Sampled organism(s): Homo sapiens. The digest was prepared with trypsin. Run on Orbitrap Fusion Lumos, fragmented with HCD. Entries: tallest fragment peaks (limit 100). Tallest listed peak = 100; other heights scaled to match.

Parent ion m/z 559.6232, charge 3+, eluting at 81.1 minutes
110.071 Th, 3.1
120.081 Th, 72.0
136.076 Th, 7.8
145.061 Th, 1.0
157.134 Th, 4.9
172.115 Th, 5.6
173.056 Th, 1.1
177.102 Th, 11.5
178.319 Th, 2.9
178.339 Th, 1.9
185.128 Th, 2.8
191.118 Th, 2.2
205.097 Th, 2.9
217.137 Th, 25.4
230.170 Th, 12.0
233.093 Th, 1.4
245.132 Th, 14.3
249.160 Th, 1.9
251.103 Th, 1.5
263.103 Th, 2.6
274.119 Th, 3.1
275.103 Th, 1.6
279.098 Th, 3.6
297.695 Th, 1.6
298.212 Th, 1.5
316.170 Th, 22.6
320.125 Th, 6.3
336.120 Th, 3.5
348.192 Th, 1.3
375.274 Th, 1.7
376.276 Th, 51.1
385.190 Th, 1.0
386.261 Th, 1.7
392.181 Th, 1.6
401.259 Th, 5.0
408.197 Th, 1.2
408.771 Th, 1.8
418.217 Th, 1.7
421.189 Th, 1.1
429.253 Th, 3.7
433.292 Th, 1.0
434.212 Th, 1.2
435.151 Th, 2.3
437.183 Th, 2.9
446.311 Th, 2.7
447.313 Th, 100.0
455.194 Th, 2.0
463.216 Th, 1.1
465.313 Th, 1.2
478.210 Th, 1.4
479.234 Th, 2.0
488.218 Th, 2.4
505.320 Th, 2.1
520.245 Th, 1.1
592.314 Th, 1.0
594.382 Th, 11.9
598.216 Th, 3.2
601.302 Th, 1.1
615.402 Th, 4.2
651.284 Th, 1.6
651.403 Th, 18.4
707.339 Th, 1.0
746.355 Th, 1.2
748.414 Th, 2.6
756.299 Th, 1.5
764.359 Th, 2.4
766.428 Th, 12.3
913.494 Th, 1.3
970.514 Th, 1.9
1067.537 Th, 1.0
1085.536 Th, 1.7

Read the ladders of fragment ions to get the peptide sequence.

Precursor m/z 559.6232, charge 3+, neutral mass 1675.848 Da.

From the C-terminus, the y series, with water plus one proton (19.018) as its origin:
y1 376.276: +357.258 = K(+229.16)
y2 447.313: +71.037 = A
y3 594.382: +147.069 = F
y4 651.403: +57.021 = G
y5 766.428: +115.025 = D
y6 913.494: +147.066 = F
y7 970.514: +57.020 = G
y8 1085.536: +115.022 = D
Last y -> MH+ (whole peptide): 591.32 = a stretch that the mass alone does not identify

The b-ion series, read from the N-terminus, with a start of 1.007 (one proton):
b2 245.132: +244.125 = possibly F + P, or L/I + M
b3 316.170: +71.038 = A
b4 429.253: +113.083 = L/I
b5 592.314: +163.061 = Y
b6 707.339: +115.025 = D
b7 764.359: +57.020 = G

Partial sequence: <244.125>ALYDGFDGFAK[+229.1629]. Mass does not tell L from I, so L stands for either.

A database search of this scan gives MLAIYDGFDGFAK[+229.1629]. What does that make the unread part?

- ML: calculated 244.125, observed 244.125
The peptide's calculated mass is 1675.848 Da.

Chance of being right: 99%
Peak labels:
120.08  Imm-F
136.08  Imm-Y
145.06  internal-DG-28
157.13  internal-LA-28
173.06  internal-DG
177.10  internal-GF-28
185.13  internal-LA
205.10  internal-GF
217.14  a2
230.17  intact tag
245.13  b2
251.10  internal-YD-28
263.10  internal-FD
279.10  internal-YD
297.70  y3(2+)
298.21  internal-LAI
316.17  b3
320.13  internal-DGF
336.12  internal-YDG
348.19  internal-AIY
376.28  y1
392.18  internal-IYD
401.26  a4
429.25  b4
435.15  internal-DGFD
447.31  y2
463.22  internal-AIYD
592.31  b5
594.38  y3
651.40  y4
707.34  b6
746.36  b7-18
748.41  y5-18
764.36  b7
766.43  y5
913.49  y6
970.51  y7
1067.54  y8-18
1085.54  y8